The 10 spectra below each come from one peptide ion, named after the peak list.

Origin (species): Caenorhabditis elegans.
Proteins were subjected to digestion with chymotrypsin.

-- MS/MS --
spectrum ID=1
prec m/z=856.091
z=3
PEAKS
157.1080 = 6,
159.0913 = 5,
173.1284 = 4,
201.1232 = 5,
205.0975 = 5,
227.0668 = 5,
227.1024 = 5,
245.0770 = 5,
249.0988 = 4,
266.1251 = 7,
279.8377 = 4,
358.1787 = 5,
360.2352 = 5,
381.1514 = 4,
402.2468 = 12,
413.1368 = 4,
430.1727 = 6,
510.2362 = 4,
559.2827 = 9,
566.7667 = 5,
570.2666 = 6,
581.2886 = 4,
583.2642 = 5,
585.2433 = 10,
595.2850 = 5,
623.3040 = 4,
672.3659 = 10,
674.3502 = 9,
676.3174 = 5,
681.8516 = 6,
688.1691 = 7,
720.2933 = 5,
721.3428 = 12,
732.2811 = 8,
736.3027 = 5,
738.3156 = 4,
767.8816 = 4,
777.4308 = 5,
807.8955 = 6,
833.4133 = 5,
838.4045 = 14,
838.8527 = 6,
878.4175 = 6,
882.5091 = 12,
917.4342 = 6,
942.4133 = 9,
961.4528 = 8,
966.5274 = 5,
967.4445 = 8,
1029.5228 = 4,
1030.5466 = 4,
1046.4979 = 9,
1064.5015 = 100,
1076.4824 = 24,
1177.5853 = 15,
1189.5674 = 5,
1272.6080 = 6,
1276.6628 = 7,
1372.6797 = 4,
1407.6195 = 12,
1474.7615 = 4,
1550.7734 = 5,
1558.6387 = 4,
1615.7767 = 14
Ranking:
- TRANC[Carbamidomethyl]TKEDLTVIPEGTRTEAGF, strong, 90%
Precursor neutral mass: 2565.251 Da
Fragment annotation:
y8: 838.4045
y9: 967.4445
y10: 1064.5015
y11: 1177.5853
y12: 1276.6628
b8: 961.4528
b9: 1076.4824
b10: 1189.5674
b10++: 595.2850
y2-H2O: 205.0975
y10-H2O: 1046.4979
b11-H2O: 1272.6080

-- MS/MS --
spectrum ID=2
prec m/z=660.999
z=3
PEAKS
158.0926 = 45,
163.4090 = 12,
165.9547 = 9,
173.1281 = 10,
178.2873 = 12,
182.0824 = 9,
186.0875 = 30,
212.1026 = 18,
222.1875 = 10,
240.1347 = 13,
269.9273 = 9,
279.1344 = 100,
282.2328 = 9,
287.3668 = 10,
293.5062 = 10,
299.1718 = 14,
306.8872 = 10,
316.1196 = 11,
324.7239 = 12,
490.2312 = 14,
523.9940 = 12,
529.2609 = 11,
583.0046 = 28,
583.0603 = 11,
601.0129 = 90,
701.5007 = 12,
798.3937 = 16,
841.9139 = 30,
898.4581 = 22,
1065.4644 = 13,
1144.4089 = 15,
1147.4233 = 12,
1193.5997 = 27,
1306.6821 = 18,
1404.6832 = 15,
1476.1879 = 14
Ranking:
- NALSDFFPRDSIKPNPY, strong, 90%
Precursor neutral mass: 1979.975 Da
Fragment annotation:
y1: 182.0824
y2: 279.1344
y4: 490.2312
y13++: 798.3937
y14++: 841.9139
y15++: 898.4581
b2: 186.0875
b3: 299.1718
a2: 158.0926

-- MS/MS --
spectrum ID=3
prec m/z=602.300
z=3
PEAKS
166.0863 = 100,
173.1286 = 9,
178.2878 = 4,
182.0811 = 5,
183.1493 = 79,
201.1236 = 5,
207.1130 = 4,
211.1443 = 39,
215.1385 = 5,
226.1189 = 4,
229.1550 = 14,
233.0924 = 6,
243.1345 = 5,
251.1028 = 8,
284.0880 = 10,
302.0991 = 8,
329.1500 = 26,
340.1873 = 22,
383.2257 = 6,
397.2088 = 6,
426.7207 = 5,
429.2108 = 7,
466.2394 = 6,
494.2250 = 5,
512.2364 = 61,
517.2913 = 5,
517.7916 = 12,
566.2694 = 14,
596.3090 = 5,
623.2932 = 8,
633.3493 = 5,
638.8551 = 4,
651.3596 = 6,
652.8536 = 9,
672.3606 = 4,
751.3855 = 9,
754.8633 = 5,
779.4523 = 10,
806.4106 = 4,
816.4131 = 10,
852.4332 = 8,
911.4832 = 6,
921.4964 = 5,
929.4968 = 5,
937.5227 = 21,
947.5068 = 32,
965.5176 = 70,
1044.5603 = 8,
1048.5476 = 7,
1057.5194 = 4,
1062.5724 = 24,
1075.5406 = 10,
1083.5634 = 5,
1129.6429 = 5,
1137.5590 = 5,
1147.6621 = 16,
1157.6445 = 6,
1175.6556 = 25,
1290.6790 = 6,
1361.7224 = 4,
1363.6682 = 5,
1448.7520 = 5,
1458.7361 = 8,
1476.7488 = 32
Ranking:
- ADKNHGKTIPIEGDYF, very strong, 99%
Precursor neutral mass: 1803.878 Da
Fragment annotation:
y1: 166.0863
y2: 329.1500
b4: 429.2108
b5: 566.2694
b6: 623.2932
b7: 751.3855
b8: 852.4332
b8++: 426.7207
b9: 965.5176
b10: 1062.5724
b11: 1175.6556
b12++: 652.8536
b13: 1361.7224
b14: 1476.7488
b9-H2O: 947.5068
b10-H2O: 1044.5603
b11-H2O: 1157.6445
b13-H2O++: 672.3606
b14-H2O: 1458.7361
a9: 937.5227
a11: 1147.6621
a14: 1448.7520
int IP-CO: 183.1493
int IP: 211.1443
int TI: 215.1385
int IE: 243.1345
int EGD-H2O: 284.0880
int EGD: 302.0991
int PIE: 340.1873
int PIEG: 397.2088
int PIEGD: 512.2364

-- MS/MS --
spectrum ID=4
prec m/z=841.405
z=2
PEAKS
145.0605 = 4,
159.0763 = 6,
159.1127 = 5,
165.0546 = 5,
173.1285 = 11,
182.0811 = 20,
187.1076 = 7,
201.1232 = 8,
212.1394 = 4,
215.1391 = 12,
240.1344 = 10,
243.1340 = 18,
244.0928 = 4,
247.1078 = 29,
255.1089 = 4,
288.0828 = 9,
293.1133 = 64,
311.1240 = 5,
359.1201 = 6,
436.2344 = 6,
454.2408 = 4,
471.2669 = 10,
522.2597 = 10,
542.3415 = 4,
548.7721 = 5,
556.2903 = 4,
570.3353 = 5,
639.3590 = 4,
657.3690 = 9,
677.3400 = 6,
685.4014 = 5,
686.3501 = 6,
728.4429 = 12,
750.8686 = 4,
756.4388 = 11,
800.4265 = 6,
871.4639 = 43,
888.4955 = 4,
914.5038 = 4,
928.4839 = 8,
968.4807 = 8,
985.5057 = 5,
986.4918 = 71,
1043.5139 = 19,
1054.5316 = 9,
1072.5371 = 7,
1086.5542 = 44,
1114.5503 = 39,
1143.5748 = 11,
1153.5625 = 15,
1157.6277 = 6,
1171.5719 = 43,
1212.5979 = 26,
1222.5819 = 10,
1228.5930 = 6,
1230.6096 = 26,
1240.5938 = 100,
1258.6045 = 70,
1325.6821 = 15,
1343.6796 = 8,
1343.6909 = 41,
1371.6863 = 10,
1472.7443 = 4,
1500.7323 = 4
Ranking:
- GEKRVSVDDGAGSIEY, very strong, 99%
Precursor neutral mass: 1680.795 Da
Fragment annotation:
y1: 182.0811
y2: 311.1240
b4: 471.2669
b5: 570.3353
b6: 657.3690
b7: 756.4388
b8: 871.4639
b8++: 436.2344
b9: 986.4918
b10: 1043.5139
b10++: 522.2597
b11: 1114.5503
b12: 1171.5719
b13: 1258.6045
b14: 1371.6863
b14++: 686.3501
b15: 1500.7323
b15++: 750.8686
y2-H2O: 293.1133
b4-NH3: 454.2408
b6-H2O: 639.3590
b9-H2O: 968.4807
b11-H2O++: 548.7721
b12-H2O: 1153.5625
b13-H2O: 1240.5938
b14-H2O++: 677.3400
a2: 159.0763
a5: 542.3415
a7: 728.4429
a11: 1086.5542
a12: 1143.5748
a13: 1230.6096
a14: 1343.6909
a15: 1472.7443
int GS: 145.0605
int VS-CO: 159.1127
int SI-CO: 173.1285
int VS: 187.1076
int SI: 201.1232
int IE-CO: 215.1391
int IE: 243.1340
int DGA: 244.0928
int DDG: 288.0828
int DDGA: 359.1201

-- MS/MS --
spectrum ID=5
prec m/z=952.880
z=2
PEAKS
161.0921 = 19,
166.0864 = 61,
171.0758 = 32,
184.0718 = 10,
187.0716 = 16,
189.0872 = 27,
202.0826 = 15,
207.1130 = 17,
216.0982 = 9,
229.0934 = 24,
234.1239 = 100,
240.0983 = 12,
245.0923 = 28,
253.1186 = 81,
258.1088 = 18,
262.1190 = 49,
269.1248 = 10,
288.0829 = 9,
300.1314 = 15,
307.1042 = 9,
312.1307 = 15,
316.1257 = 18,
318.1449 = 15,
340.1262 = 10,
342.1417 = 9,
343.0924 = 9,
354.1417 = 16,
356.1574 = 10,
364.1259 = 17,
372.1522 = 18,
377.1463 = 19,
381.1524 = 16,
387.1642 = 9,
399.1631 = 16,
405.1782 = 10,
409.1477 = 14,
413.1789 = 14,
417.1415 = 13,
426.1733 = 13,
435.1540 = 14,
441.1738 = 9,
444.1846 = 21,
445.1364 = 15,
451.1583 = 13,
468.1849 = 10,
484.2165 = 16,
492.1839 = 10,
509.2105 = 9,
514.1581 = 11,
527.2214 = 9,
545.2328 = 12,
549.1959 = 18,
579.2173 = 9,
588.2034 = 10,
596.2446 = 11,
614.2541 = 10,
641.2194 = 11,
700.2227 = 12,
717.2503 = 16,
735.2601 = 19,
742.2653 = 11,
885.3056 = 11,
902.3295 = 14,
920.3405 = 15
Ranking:
- NFDGDGEGGATSGAGGNSTSF, strong, 90%
Precursor neutral mass: 1903.745 Da
Fragment annotation:
y1: 166.0864
y2: 253.1186
b2: 262.1190
b3: 377.1463
b5: 549.1959
b7: 735.2601
b10: 920.3405
b2-NH3: 245.0923
b4-NH3: 417.1415
b6-H2O: 588.2034
b7-H2O: 717.2503
b10-H2O: 902.3295
a2: 234.1239
int SGA: 216.0982
int GGN: 229.0934
int DGD: 288.0829
int AGGN: 300.1314
int GGNS: 316.1257
int FDGD: 435.1540

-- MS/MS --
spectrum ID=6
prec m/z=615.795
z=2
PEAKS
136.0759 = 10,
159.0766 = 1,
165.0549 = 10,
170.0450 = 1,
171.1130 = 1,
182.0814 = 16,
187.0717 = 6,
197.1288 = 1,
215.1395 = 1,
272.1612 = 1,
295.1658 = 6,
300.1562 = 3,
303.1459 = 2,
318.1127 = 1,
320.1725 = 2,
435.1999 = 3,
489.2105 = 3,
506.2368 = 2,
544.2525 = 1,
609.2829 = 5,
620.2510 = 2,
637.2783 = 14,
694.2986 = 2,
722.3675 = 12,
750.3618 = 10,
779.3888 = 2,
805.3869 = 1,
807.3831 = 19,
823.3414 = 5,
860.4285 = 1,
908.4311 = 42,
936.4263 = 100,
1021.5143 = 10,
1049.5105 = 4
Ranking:
- YRDAMIGEIY, very strong, 99%
Precursor neutral mass: 1229.575 Da
Fragment annotation:
y1: 182.0814
y2: 295.1658
b2: 320.1725
b3: 435.1999
b4: 506.2368
b5: 637.2783
b6: 750.3618
b7: 807.3831
b8: 936.4263
b9: 1049.5105
b2-NH3: 303.1459
b4-NH3: 489.2105
b5-NH3: 620.2510
a5: 609.2829
a6: 722.3675
a7: 779.3888
a8: 908.4311
a9: 1021.5143
int DA-CO: 159.0766
int IG: 171.1130
int DA: 187.0717
int IGE: 300.1562
int DAM: 318.1127
Y immonium: 136.0759

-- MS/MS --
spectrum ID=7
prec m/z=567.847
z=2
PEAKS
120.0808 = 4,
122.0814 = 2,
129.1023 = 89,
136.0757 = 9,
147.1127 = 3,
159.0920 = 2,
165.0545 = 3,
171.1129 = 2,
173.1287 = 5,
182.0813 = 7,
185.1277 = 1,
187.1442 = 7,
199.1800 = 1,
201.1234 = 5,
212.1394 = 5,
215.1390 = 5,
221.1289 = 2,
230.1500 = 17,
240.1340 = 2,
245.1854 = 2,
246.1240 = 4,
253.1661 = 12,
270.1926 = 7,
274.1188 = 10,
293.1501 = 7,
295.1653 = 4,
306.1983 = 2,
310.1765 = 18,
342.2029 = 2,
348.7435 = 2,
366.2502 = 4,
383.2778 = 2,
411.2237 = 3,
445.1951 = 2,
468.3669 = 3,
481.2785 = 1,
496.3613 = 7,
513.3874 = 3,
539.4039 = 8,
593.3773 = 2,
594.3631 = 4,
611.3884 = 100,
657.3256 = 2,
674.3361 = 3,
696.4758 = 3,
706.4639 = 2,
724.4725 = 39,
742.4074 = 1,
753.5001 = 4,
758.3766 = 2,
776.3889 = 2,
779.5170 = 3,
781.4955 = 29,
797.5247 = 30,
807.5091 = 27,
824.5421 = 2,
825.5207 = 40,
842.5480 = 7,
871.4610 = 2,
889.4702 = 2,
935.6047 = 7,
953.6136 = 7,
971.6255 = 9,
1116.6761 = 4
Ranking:
- IRIIDLTKY, very strong, 99%
Precursor neutral mass: 1133.679 Da
Fragment annotation:
y1: 182.0813
y2: 310.1765
y3: 411.2237
b2: 270.1926
b3: 383.2778
b4: 496.3613
b5: 611.3884
b5++: 306.1983
b6: 724.4725
b7: 825.5207
b8: 953.6136
y2-NH3: 293.1501
b2-NH3: 253.1661
b3-NH3: 366.2502
b5-H2O: 593.3773
b5-NH3: 594.3631
b6-H2O: 706.4639
b7-H2O: 807.5091
b8-H2O: 935.6047
a4: 468.3669
a6: 696.4758
a7: 797.5247
int LT-CO: 187.1442
int TK-H2O: 212.1394
int LT: 215.1390
int TK: 230.1500
int IID: 342.2029
Y immonium: 136.0757

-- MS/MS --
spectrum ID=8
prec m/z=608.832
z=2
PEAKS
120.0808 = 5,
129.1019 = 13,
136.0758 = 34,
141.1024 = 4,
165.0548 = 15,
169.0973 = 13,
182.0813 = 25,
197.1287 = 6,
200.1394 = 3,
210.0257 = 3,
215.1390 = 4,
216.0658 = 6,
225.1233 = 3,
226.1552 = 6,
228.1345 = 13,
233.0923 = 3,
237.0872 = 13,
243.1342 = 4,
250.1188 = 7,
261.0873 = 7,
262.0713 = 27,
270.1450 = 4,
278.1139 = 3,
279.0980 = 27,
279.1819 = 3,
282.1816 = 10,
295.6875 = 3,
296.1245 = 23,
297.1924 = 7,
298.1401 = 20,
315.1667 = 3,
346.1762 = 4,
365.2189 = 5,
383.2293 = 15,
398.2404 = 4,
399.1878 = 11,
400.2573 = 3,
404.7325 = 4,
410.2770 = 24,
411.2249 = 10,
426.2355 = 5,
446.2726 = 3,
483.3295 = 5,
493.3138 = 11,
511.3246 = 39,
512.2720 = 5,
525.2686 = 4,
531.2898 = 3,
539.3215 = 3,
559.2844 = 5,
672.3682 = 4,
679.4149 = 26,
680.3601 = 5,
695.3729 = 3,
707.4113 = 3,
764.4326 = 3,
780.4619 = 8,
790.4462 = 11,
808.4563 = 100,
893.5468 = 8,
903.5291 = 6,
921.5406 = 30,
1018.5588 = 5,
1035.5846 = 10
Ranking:
- KPAITPAEINY, very strong, 99%
Precursor neutral mass: 1215.649 Da
Fragment annotation:
y1: 182.0813
y2: 296.1245
b2: 226.1552
b3: 297.1924
b4: 410.2770
b5: 511.3246
b7: 679.4149
b8: 808.4563
b8++: 404.7325
b9: 921.5406
b10: 1035.5846
y2-H2O: 278.1139
y2-NH3: 279.0980
b3-H2O: 279.1819
b5-H2O: 493.3138
b6-H2O++: 295.6875
b8-H2O: 790.4462
b9-H2O: 903.5291
b10-NH3: 1018.5588
a5: 483.3295
a8: 780.4619
a9: 893.5468
int PA-CO: 141.1024
int PA: 169.0973
int IT-H2O: 197.1287
int IN-CO: 200.1394
int IT: 215.1390
int EI-H2O: 225.1233
int IN: 228.1345
int EI: 243.1342
int TPA: 270.1450
int PAI: 282.1816
int PAE: 298.1401
int PAIT: 383.2293
int TPAE: 399.1878
int PAEI: 411.2249
int PAEIN: 525.2686
Y immonium: 136.0758

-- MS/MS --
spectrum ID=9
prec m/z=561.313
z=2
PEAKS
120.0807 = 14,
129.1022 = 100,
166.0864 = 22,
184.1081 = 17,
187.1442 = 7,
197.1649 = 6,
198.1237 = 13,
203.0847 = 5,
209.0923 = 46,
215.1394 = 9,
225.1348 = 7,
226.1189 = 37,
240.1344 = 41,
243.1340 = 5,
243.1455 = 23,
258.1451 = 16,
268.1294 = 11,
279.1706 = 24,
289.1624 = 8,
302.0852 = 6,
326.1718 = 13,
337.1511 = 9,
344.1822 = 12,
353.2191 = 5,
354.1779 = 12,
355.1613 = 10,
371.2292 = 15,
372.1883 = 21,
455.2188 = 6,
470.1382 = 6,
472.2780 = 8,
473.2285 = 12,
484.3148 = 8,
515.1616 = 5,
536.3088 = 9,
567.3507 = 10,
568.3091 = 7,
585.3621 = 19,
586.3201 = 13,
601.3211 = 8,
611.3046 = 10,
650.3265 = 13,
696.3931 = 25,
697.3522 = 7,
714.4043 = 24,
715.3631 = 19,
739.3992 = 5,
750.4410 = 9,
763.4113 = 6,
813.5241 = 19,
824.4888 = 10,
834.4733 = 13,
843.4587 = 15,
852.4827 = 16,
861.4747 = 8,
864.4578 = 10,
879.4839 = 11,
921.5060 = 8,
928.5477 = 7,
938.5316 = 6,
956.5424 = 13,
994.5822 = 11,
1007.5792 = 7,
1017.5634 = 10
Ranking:
- NKETLEKLF, very strong, 99%
Precursor neutral mass: 1120.611 Da
Fragment annotation:
y1: 166.0864
y2: 279.1706
y4: 536.3088
y6: 750.4410
y7: 879.4839
y8: 1007.5792
b2: 243.1455
b3: 372.1883
b5: 586.3201
b6: 715.3631
b7: 843.4587
b8: 956.5424
y7-H2O: 861.4747
b2-H2O: 225.1348
b2-NH3: 226.1189
b3-H2O: 354.1779
b3-NH3: 355.1613
b5-H2O: 568.3091
b6-H2O: 697.3522
b8-H2O: 938.5316
a8: 928.5477
int ETL-H2O: 326.1718
int ETL: 344.1822
int LEK-H2O: 353.2191
int LEK: 371.2292
int KETL: 472.2780
int ETLE: 473.2285
int LEKL: 484.3148
F immonium: 120.0807

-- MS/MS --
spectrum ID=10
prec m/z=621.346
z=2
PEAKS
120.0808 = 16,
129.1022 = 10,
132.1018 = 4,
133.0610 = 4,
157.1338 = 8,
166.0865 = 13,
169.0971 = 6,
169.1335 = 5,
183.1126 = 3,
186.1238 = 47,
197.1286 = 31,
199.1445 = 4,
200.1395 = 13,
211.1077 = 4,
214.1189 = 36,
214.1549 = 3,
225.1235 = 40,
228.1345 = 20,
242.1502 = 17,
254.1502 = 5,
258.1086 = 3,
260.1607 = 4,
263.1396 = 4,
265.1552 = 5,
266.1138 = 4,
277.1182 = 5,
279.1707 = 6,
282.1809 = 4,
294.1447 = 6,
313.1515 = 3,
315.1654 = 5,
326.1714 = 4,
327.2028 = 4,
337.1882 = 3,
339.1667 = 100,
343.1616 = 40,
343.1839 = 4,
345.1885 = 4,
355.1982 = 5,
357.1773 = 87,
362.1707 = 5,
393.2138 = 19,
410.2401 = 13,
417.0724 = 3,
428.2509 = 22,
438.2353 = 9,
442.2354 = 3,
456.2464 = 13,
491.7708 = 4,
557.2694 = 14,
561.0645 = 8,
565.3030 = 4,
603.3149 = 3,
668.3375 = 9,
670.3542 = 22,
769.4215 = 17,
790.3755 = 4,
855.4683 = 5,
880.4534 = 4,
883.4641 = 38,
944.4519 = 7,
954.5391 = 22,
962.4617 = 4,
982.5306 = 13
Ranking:
- TSRPDLVNVQL, very strong, 99%
Precursor neutral mass: 1240.677 Da
Fragment annotation:
y1: 132.1018
y2: 260.1607
b3: 345.1885
b4: 442.2354
b5: 557.2694
b6: 670.3542
b7: 769.4215
b8: 883.4641
b9: 982.5306
b9++: 491.7708
y2-H2O: 242.1502
y4-NH3: 456.2464
a8: 855.4683
a9: 954.5391